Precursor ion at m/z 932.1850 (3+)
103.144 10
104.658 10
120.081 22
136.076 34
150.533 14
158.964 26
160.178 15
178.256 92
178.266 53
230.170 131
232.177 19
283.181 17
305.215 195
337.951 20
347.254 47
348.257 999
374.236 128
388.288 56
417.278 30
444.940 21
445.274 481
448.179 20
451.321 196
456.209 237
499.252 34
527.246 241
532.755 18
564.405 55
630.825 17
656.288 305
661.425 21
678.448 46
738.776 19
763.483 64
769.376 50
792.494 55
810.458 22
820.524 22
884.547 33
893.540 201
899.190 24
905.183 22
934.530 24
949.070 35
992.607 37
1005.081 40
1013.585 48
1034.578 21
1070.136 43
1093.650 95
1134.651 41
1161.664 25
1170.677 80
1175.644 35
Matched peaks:
451.32,y1
564.41,y2
678.45,y3
792.49,y4
893.54,y5
992.61,y6
1093.65,y7
763.48,y8^2
884.55,y10^2
949.07,y11^2
1013.59,y12^2
1070.14,y13^2
1134.65,y14^2
456.21,b1
527.25,b2
656.29,b3
769.38,b4
661.43,y3-NH3
1005.08,y12-NH3^2
1161.66,y15-NH3^2
499.25,a2
305.22,intact tag
Leading candidate: (tmtpro)-C(triox)AELEEELK(tmtpro)TVTNNLK(tmtpro) 0.90
Elemental formula: C101[13C]21H207N23[15N]6O41S
Matched intensity: 45%
Bond coverage: 14 of 15
Source protein: Tropomyosin alpha-1 chain (Tpm1, P58771)
Protein positions: 190-205
Measured neutral mass: 2793.533 Da
Order taken from the database: E7-L8

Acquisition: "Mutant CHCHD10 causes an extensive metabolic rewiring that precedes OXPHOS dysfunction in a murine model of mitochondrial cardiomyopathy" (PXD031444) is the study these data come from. This sample is of Mus musculus origin. The study asks how mutant CHCHD10 drives metabolic rewiring and the mitochondrial integrated stress response in the heart before bioenergetic failure. Heart tissue from CHCHD10 knock-in mutant mice and wild-type controls was profiled by proteomics. Experimental condition: material: heart. The protease used was trypsin. Instrument and fragmentation method: Orbitrap Fusion Lumos, HCD.